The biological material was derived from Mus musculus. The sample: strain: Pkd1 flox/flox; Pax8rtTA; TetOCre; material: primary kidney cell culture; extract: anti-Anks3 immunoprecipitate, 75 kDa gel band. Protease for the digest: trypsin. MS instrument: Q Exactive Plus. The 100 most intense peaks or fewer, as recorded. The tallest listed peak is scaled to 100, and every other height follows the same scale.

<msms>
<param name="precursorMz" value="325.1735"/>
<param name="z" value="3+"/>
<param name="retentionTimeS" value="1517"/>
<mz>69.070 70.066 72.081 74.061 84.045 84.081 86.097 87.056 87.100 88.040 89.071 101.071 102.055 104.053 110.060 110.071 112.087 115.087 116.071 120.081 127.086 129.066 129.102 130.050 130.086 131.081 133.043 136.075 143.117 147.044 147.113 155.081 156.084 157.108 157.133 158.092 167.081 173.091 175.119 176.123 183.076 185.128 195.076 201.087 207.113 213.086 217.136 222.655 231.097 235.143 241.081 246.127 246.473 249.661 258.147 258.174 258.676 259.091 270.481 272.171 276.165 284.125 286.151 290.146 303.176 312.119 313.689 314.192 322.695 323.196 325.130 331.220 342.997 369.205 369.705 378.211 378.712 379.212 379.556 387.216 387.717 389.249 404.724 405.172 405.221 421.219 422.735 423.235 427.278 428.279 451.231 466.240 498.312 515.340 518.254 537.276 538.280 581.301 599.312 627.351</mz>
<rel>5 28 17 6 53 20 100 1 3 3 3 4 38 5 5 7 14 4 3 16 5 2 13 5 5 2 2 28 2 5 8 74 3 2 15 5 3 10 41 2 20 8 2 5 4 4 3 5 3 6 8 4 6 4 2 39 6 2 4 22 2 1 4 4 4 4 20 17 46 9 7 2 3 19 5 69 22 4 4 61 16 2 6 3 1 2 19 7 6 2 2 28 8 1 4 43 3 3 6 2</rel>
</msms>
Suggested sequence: EAEEALRR 99%
PTMs: none
Monoisotopic mass: 972.4989 Da
Precursor error: -0.2 ppm
Intensity explained: 58%
Protein: Transcription initiation factor TFIID subunit 5 (Taf5, Q8C092)
Residues: 112-119
Order not fixed by the main ion series: none
Ions assigned: y1 (175.12); y2 (331.22); y3 2+ (222.66); y4 (515.34); y4 2+ (258.17); y5 2+ (322.70); y6 2+ (387.22); y7 2+ (422.74); b2 (201.09); y1-H2O (157.11); y1-NH3 (158.09); y3-NH3 (427.28); y4-NH3 (498.31); y4-NH3 2+ (249.66); y5-NH3 (627.35); y5-H2O 2+ (313.69); y6-H2O 2+ (378.21); b2-H2O (183.08); b3-H2O (312.12); a1 (102.06); a2 (173.09); int. AL-CO (157.13); int. AL (185.13); int. EE-CO (231.10); int. EE-H2O (241.08); int. EE (259.09); imm. E-H2O (84.05); imm. L/I (86.10); imm. R-NH3 (112.09); imm. L/I iso1 (87.10); y1 iso1 (176.12); y4 2+ iso1 (258.68); y5-H2O 2+ iso1 (314.19); y5 2+ iso1 (323.20); y6-H2O 2+ iso1 (378.71); y6-H2O 2+ iso2 (379.21); y6 2+ iso1 (387.72); y7 2+ iso1 (423.24); y3-NH3 iso1 (428.28)